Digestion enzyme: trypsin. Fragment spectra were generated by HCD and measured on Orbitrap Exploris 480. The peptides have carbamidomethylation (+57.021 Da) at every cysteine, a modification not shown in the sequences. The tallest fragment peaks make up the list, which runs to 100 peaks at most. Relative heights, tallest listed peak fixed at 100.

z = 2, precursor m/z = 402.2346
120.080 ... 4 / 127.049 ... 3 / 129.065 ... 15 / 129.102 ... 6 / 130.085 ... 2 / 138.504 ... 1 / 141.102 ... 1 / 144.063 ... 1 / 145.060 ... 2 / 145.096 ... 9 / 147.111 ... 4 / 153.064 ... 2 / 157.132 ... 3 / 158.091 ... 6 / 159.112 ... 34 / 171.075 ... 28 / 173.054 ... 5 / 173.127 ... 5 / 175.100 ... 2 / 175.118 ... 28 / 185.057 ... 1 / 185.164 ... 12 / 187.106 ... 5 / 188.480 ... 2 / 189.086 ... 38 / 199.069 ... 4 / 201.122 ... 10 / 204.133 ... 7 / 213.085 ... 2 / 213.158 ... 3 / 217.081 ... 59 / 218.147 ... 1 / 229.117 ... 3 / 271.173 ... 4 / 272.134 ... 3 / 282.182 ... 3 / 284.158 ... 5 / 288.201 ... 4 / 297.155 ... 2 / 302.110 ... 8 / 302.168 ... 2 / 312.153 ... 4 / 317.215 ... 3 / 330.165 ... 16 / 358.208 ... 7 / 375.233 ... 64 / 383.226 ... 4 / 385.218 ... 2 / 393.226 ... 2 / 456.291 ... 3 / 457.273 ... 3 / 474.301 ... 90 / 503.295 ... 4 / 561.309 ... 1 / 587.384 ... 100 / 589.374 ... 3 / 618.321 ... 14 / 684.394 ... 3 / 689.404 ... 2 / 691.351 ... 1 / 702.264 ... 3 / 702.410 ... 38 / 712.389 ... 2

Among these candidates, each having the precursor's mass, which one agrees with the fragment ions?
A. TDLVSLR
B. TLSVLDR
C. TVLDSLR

Option A, TDLVSLR. Compare the matched b and y ions: 8 for A, 3 for B and 5 for C.

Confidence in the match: 99%
Assigned peaks:
m/z 158.091: y1-NH3
m/z 159.112: VS-CO internal
m/z 173.127: SL-CO internal
m/z 175.118: y1
m/z 185.164: LV-CO internal
m/z 187.106: VS internal
m/z 189.086: a2
m/z 199.069: b2-H2O
m/z 201.122: SL internal
m/z 213.158: LV internal
m/z 217.081: b2
m/z 229.117: DL internal
m/z 271.173: y2-NH3
m/z 288.201: y2
m/z 302.168: a3
m/z 312.153: b3-H2O
m/z 330.165: b3
m/z 358.208: y3-NH3
m/z 375.233: y3
m/z 393.226: prec-H2O^2+
m/z 456.291: y4-H2O
m/z 457.273: y4-NH3
m/z 474.301: y4
m/z 587.384: y5
m/z 684.394: y6-H2O
m/z 702.410: y6